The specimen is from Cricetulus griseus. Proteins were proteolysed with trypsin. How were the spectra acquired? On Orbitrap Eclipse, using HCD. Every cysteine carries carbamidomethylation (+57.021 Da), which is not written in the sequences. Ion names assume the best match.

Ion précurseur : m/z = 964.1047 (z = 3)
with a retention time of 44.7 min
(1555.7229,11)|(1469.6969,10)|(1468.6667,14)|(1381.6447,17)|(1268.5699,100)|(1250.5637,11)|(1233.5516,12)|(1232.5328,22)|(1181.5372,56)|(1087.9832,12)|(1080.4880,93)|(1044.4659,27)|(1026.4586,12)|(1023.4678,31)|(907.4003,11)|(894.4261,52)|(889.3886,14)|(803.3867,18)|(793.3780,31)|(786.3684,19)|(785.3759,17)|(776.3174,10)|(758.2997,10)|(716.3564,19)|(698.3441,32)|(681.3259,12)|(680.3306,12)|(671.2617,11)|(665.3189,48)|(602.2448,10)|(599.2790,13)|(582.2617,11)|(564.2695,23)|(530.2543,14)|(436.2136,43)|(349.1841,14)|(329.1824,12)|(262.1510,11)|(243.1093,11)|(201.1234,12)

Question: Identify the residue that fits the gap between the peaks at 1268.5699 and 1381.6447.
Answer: Peak-to-peak difference 113.0748; matches leucine or isoleucine (L/I), residue mass 113.0841.

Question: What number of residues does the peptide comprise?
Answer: 29 residues in total.

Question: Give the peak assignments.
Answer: y2 +SR at 262.15, y3 +S at 349.18, y4 +S at 436.21, y5 +Q at 564.27, y6 +T at 665.32, y7 +Q at 793.38, y8 +T at 894.43, y9 +E at 1023.47, y10 +G at 1080.49, y11 +T at 1181.54, y12 +S at 1268.57, y13 +L at 1381.64, y15 +SS at 1555.72, y21(2+) at 1044.47, y22(2+) +S at 1087.98, b2 +TV at 201.12, b3 +Q at 329.18, b5 +NS at 530.25, b7 +SV at 716.36, b8 +S at 803.39, y11-18(2+) at 582.26, y12-18 at 1250.56, b6-18 at 599.28, b7-18 at 698.34, b8-18 at 785.38, b8-17 at 786.37, internal QN at 243.11

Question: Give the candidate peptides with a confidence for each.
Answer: {"TVQNSSVSPSSSSSSSLSTGETQTQSSSR": "99%"}

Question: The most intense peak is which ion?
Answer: That's y12 at m/z 1268.5699, in other words the last 12 residues (STGETQTQSSSR), charge 1+.

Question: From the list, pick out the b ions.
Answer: b2, b3, b5, b7 and b8.